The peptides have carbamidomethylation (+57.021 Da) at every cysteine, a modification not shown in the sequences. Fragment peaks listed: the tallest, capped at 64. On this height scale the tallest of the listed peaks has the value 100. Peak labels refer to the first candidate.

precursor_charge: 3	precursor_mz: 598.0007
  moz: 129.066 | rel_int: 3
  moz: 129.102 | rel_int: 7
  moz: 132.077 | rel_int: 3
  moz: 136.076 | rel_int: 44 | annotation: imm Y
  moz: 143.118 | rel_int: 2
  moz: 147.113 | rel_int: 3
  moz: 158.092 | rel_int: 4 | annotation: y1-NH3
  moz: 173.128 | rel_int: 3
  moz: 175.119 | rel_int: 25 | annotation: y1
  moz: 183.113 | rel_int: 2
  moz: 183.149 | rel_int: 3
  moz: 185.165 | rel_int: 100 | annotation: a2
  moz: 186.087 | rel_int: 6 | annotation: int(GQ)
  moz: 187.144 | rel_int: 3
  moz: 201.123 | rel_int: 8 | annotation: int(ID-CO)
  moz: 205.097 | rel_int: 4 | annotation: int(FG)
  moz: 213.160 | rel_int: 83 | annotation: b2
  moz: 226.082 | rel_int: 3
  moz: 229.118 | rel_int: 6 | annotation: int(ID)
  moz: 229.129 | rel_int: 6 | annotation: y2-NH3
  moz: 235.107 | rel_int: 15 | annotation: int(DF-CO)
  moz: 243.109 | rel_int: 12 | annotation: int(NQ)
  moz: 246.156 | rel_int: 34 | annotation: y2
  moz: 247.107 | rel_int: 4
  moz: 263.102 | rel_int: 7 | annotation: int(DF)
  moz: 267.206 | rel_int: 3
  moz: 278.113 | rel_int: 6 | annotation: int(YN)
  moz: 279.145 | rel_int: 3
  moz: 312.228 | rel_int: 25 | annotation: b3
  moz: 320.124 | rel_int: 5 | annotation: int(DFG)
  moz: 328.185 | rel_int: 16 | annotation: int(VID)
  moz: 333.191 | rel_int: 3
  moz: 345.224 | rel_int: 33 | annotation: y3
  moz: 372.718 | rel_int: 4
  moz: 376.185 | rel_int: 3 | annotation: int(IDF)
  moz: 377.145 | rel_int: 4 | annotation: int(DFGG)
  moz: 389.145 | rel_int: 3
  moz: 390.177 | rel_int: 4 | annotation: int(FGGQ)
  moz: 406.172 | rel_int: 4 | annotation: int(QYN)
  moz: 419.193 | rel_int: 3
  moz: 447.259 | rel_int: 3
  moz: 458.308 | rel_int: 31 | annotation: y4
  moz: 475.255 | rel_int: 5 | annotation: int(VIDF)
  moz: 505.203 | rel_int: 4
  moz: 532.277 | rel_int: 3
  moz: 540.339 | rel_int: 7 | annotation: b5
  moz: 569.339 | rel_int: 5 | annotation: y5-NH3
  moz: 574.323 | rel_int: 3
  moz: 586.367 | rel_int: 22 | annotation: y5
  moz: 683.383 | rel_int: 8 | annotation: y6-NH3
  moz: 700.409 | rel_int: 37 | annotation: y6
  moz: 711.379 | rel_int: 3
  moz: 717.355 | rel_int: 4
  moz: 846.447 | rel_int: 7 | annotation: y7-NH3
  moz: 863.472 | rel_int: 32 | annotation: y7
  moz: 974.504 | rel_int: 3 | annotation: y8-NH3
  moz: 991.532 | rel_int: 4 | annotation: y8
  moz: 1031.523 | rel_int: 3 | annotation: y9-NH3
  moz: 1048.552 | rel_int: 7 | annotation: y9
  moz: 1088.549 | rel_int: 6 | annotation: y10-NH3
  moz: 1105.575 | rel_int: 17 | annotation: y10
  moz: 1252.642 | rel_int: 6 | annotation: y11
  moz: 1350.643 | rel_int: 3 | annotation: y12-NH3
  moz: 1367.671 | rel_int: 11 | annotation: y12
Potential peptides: {"VIVIDFGGQYNQLVAR": "almost certain, 99%"}
Modified residues: none; Theoretical neutral mass: 1790.9679 Da; Precursor error: +6.9 ppm; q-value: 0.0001; Protein match: GMP synthase [glutamine-hydrolyzing] (guaA, C7G557); Position in protein: 6-21; Species: Roseburia intestinalis; Residues whose order the peaks leave open: V1-I2

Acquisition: Organism of origin: Roseburia intestinalis L1-82. Mid-exponential cultures; bead-beating lysis, TCA precipitation, SDS-PAGE cut into five slices, in-gel tryptic digestion, C18 ZipTip desalting; nanoLC-MS/MS on Q Exactive; MaxQuant label-free quantification. Conditions of this sample: strain: L1-82; genome: PRJNA30005; medium: YCFA with 0.5% glucose; time: mid-exponential phase. Proteolysis was carried out with trypsin. Instrument: Q Exactive (fragmentation by HCD).